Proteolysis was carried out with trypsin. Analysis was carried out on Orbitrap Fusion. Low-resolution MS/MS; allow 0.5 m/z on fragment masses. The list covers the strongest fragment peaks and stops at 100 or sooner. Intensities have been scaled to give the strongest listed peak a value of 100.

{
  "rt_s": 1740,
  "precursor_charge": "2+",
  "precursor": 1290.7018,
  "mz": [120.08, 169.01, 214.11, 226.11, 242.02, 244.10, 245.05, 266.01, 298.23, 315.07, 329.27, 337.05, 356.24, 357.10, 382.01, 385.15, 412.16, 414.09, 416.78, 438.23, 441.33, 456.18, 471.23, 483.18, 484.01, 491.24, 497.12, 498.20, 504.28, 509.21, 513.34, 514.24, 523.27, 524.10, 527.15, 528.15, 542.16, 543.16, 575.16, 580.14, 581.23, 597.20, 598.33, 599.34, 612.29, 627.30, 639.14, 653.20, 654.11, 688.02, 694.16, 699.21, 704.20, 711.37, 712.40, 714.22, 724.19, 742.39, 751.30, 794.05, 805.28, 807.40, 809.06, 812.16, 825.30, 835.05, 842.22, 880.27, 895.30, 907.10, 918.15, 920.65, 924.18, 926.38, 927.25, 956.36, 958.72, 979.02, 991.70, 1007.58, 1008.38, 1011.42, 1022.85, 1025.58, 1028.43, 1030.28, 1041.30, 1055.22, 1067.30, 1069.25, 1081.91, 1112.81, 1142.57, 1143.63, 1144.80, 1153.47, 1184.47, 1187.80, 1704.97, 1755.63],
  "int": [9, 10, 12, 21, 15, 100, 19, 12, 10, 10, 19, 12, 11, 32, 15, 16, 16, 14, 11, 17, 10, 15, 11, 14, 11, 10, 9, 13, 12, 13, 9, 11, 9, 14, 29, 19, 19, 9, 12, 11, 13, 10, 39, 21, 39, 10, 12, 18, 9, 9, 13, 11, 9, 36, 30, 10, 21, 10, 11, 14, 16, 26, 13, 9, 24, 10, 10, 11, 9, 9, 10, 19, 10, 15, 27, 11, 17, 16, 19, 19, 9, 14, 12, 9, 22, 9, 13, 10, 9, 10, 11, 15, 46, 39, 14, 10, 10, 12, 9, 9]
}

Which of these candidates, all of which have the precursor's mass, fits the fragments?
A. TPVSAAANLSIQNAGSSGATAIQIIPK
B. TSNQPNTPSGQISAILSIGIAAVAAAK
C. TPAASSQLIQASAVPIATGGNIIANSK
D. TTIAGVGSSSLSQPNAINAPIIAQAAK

A, peptide TPVSAAANLSIQNAGSSGATAIQIIPK. Matched b and y ions: 18 for A, 5 for B, 0 for C and 4 for D.

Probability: 99%
Peak annotations: 244.10 -> y2 | 357.10 -> y3 | 711.37 -> y6 | 1011.42 -> y10 | 835.05 -> y17²⁺ | 1142.57 -> y24²⁺ | 298.23 -> b3 | 385.15 -> b4 | 456.18 -> b5 | 527.15 -> b6 | 825.30 -> b9 | 1025.58 -> b11 | 1153.47 -> b12 | 226.11 -> y2-H2O | 438.23 -> b5-H2O | 509.21 -> b6-H2O | 580.14 -> b7-H2O | 694.16 -> b8-H2O | 807.40 -> b9-H2O | 895.30 -> b10-NH3 | 1007.58 -> b11-H2O | 581.23 -> y5-NH3 or b7-NH3 | 598.33 -> y5 or b7